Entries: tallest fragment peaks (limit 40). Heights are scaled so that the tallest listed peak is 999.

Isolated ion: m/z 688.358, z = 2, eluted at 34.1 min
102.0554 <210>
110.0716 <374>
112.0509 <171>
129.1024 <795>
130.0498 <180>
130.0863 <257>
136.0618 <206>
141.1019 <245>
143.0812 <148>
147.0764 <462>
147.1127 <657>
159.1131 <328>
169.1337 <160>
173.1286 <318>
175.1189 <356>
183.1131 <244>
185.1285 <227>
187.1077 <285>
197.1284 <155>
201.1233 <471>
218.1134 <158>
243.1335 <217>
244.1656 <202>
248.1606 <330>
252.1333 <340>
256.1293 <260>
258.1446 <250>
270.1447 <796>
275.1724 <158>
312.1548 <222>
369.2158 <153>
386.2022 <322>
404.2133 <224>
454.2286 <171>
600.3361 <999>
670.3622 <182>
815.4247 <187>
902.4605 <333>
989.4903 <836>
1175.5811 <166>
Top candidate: LSSVSSSQPVEQK
Est. probability: 99%
Modified residues: none | Molecular formula: C57H98N16O23 | Monoisotopic mass: 1374.6991 Da | Matched intensity: 66% | Backbone bonds with an ion: 8 of 12 | From protein: DSBA-like thioredoxin domain-containing protein (CELE_T07E3.3, Q22312) | Species: Caenorhabditis elegans | Precursor neutral mass: 1374.701 Da | Order not fixed by the main ion series: L1-S2, S3-V4, S7-Q8, P9-V10
Peak assignments: 600.3361: y5 | 989.4903: y9 | 270.1447: b3-H2O | 129.1024: y1-H2O | 147.1127: y1 | 201.1233: b2 | 902.4605: y8 | 159.1131: internal SV-CO | 386.2022: y3-H2O | 173.1286: a2 | 187.1077: internal SV | 130.0863: y1-NH3 | 258.1446: y2-NH3 | 183.1131: b2-H2O | 404.2133: y3 | 102.0554: E immonium | 815.4247: y7 | 454.2286: internal QPVE | 1175.5811: y11 | 169.1337: internal PV-CO | 275.1724: y2 | 197.1284: internal PV | 369.2158: b4-H2O

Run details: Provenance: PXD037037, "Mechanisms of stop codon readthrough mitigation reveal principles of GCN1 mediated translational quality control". Species listed for the study: Caenorhabditis elegans and Homo sapiens. Digestion was done with trypsin. The instrument was Q Exactive HF, and the fragmentation method was HCD.